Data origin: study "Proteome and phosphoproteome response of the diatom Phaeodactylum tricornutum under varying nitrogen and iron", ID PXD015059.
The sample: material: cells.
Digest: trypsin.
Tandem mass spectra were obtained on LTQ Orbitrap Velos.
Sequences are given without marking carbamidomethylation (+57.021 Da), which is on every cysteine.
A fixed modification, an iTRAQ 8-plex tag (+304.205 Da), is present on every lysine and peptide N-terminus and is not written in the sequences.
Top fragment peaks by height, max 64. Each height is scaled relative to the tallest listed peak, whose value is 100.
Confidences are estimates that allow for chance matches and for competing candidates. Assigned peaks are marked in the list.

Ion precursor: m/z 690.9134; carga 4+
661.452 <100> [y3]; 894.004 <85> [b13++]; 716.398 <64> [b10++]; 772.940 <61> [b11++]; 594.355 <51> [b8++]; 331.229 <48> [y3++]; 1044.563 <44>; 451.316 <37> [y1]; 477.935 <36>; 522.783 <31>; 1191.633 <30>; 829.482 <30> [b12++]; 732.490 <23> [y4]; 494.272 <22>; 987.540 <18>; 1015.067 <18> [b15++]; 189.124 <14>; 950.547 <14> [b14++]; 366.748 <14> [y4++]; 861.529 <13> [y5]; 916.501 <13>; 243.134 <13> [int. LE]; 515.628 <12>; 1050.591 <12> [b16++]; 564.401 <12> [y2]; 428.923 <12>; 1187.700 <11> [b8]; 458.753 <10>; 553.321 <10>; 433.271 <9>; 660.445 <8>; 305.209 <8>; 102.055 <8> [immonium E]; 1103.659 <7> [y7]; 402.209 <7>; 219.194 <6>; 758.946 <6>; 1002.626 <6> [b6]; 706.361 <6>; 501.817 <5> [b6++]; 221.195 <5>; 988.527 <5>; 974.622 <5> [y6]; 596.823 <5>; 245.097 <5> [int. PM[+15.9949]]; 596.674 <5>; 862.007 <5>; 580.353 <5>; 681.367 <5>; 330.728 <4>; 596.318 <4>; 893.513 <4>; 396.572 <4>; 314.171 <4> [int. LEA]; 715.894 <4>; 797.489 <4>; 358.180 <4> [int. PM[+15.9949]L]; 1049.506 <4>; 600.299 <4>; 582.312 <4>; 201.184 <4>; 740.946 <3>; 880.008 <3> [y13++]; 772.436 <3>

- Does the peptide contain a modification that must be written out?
  Yes. To report: oxidation on M10.

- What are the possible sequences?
  SRDLLIGQPM[+15.9949]LLELEAPIK - 99%

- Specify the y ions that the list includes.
  y1, y2, y3, y4, y5, y6, y7 and y13.

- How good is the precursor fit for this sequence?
  The calculated value is m/z 690.9093, and the resulting error is +6.0 ppm.

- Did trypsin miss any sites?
  Total missed: 1 (after R2).